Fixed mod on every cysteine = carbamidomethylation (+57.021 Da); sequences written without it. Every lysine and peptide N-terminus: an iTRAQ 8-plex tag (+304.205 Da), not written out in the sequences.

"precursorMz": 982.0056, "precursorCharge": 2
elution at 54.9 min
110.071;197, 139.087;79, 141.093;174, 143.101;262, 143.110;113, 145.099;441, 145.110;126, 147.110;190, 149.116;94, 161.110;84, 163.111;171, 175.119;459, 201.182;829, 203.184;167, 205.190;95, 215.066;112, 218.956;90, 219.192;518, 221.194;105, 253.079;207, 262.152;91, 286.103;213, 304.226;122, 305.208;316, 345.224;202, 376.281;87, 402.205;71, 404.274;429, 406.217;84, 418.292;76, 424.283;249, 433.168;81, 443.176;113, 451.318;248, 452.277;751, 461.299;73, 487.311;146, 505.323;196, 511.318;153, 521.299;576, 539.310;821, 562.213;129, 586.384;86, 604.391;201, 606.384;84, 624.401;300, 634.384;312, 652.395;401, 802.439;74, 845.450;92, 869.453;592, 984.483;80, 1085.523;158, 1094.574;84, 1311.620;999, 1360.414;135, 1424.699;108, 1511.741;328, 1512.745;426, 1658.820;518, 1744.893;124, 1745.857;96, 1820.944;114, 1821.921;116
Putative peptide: FSIPETDFFTEVAR (very strong, 99%)
Modified residues: only the fixed ones
Molecular formula: C84[13C]7H135N20[15N]O27
Theoretical neutral mass: 1962.0041 Da
Cleavages seen: 8 of 13
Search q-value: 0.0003
Source protein: Cytochrome P450 3A13 (C7M84_001886, A0A3R7N7M1)
Protein positions: 274-287
Organism: Penaeus vannamei
Stretches of unproven order: P4-E5, F8-E11, V12-A13
Fragment assignments: 1311.620 = y11; 539.310 = b2; 452.277 = b1; 869.453 = y7; 521.299 = b2-H2O; 175.119 = y1; 1512.745 = y13 13C; 652.395 = b3; 1511.741 = y13; 634.384 = b3-H2O; 624.401 = a3; 424.283 = a1; 345.224 = y3; 1085.523 = y9; 511.318 = a2; 443.176 = int(PETD); 1424.699 = y12; 1094.574 = b7; 984.483 = y8

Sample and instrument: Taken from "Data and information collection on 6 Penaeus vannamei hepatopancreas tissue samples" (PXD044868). The material is from Penaeus vannamei. Sample conditions: material: hepatopancreas; treatment: white spot syndrome virus infection; time: 12 h post infection. Enzyme: trypsin. What were the spectra measured on? Q Exactive HF.